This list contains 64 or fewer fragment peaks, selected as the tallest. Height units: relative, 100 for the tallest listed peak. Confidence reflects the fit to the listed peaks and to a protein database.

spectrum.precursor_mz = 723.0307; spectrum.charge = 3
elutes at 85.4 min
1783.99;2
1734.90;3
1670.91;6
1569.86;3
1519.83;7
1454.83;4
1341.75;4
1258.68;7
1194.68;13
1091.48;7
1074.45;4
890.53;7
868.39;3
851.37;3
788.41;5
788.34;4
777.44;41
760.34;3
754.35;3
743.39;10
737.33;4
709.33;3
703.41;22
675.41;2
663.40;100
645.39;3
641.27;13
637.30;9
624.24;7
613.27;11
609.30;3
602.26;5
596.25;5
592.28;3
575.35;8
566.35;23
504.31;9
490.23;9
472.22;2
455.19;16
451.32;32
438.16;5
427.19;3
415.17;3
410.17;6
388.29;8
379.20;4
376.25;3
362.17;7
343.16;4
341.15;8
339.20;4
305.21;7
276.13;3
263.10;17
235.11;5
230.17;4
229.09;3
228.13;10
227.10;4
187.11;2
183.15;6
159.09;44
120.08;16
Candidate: FDVQFPENNWINPDK(+304.21)
ID confidence: 0.99
Other possibilities: -
PTMs: a TMTpro tag on K15 | Intensity explained: 67% | Backbone bonds with an ion: 10 of 14 | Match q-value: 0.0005 | Organism: Rattus norvegicus | Neutral mass: 2166.070 Da | Residues the ladder does not order: F1-D2, P6-N9
Fragment ions: 451.32 -> y1 +K(+304.21); 566.35 -> y2 +D; 663.40 -> y3 +P; 777.44 -> y4 +N; 890.53 -> y5 +I; 263.10 -> b2 +FD; 362.17 -> b3 +V; 490.23 -> b4 +Q; 637.30 -> b5 +F; 1091.48 -> b9; 645.39 -> y3-H2O; 472.22 -> b4-H2O; 1074.45 -> b9-NH3; 235.11 -> a2; 609.30 -> a5; 227.10 -> PE internal; 228.13 -> VQ internal; 229.09 -> NN internal; 276.13 -> QF internal; 341.15 -> PEN internal; 343.16 -> DVQ internal; 415.17 -> NNW internal; 455.19 -> PENN internal; 641.27 -> PENNW internal; 754.35 -> PENNWI internal; 120.08 -> immonium F; 159.09 -> immonium W; 305.21 -> intact tag

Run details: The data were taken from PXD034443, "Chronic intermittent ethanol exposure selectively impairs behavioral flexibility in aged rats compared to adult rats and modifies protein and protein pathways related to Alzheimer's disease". The sample derives from Rattus norvegicus. Sample details: material: hippocampus; time: young adult (8 weeks old at start); tmt mix: ethanol gavage and water gavage rats; fraction: 20. Digestion: trypsin. Analysis was carried out on Q Exactive HF.